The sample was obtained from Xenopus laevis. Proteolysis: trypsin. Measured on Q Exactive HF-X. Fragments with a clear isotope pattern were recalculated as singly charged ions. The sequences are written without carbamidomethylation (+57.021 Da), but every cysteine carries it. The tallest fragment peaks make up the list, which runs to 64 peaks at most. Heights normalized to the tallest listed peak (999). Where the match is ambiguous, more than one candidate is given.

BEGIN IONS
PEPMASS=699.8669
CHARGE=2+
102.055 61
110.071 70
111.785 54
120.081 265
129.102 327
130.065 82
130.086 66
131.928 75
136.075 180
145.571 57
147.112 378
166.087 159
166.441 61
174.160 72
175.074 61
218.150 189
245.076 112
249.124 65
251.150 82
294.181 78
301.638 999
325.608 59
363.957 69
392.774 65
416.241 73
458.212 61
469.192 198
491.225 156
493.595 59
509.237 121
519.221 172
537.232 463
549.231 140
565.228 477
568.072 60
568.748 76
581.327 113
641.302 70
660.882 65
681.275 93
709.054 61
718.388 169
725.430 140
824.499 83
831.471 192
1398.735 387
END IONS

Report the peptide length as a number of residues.
Number of residues: 12.

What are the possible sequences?
[Gln->pyro-Glu]-QLEDVLHSYLAK
Probability: 99%

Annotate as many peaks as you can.
147.11 y1
218.15 y2
581.33 y5
718.39 y6
831.47 y7
416.24 y7(2+)
469.19 b4
129.10 y1-H2O
130.09 y1-NH3
102.06 Imm-E
110.07 Imm-H
136.08 Imm-Y

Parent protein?
Pre-B-cell leukemia transcription factor-interacting protein 1 isoform X1 (pbxip1.L, A0A1L8FDD5), residues 657 to 668.

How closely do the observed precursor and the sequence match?
Theoretical m/z 699.8668; mass error +0.1 ppm.

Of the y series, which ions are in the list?
y1, y2, y5, y6 and y7.

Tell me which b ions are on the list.
b4.